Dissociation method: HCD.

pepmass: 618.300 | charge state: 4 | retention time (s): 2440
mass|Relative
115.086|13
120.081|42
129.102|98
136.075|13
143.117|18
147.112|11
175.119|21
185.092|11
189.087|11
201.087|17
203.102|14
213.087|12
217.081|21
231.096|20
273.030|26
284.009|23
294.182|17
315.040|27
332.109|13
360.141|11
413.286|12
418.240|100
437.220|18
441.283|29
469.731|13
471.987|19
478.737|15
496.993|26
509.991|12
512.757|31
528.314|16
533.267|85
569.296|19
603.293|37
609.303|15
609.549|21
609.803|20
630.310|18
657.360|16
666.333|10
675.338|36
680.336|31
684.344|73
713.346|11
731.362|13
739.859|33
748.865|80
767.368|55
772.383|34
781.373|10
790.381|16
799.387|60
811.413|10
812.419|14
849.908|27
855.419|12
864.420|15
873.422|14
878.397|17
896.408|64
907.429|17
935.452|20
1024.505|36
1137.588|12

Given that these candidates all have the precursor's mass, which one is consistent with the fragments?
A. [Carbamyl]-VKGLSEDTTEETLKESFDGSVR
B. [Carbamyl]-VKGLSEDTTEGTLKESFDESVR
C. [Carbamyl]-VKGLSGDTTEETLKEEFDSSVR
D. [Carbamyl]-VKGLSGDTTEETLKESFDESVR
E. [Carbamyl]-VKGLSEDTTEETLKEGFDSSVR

A; [Carbamyl]-VKGLSEDTTEETLKESFDGSVR.

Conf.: highly likely
Matched peaks: 115.086: a1 | 120.081: imm(F) | 175.119: y1 | 185.092: int(TT-H2O) | 189.087: int(SE-CO) | 203.102: int(TT) | 213.087: int(TE-H2O) | 217.081: int(SE) | 231.096: int(TE) | 332.109: int(SED) | 360.141: int(TEE) | 413.286: a4 | 418.240: y4 | 437.220: b8++ | 441.283: b4 | 478.737: b9-H2O++ | 512.757: y9++ | 528.314: b5 | 533.267: y5 | 569.296: y10++ | 657.360: b6 | 675.338: y12-H2O++ | 680.336: y6 | 684.344: y12++ | 739.859: y13-H2O++ | 748.865: y13++ | 767.368: y7 | 772.383: b7 | 790.381: y14-H2O++ | 799.387: y14++ | 849.908: y15++ | 855.419: b8-H2O | 873.422: b8 | 878.397: y8-H2O | 896.408: y8 | 907.429: y16++ | 1024.505: y9 | 1137.588: y10